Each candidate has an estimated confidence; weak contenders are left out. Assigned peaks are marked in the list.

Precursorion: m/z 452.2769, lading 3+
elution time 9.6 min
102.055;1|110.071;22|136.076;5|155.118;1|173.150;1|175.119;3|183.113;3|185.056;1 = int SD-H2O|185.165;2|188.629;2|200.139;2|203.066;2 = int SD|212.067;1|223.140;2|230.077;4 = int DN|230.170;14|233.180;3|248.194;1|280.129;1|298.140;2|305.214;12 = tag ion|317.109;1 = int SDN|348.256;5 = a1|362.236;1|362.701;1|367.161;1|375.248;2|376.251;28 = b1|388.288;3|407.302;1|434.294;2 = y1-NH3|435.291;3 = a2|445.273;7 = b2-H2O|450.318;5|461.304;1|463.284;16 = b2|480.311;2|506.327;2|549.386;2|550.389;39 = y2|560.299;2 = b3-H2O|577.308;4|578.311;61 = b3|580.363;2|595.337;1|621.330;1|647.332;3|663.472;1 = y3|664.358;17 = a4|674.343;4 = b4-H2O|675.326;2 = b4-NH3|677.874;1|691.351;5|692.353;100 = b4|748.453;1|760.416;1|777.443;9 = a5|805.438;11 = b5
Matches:
1. [+304.2071]-ASDNLVK[+304.2071] (0.95)
Formula: C47[13C]14H105N11[15N]4O18
Calculated mass: 1353.8113 Da
Bonds covered: 5 of 6
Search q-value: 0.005
From protein: Talin-1 (Tln1, P26039)
Observed mass: 1353.809 Da
Order taken from the database: V6-K7

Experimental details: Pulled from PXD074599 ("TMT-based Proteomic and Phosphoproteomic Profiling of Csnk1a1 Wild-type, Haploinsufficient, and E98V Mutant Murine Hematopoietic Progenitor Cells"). The sample comes from Mus musculus. Digestion of the proteins employed trypsin. Acquired on Orbitrap Exploris 480 with HCD.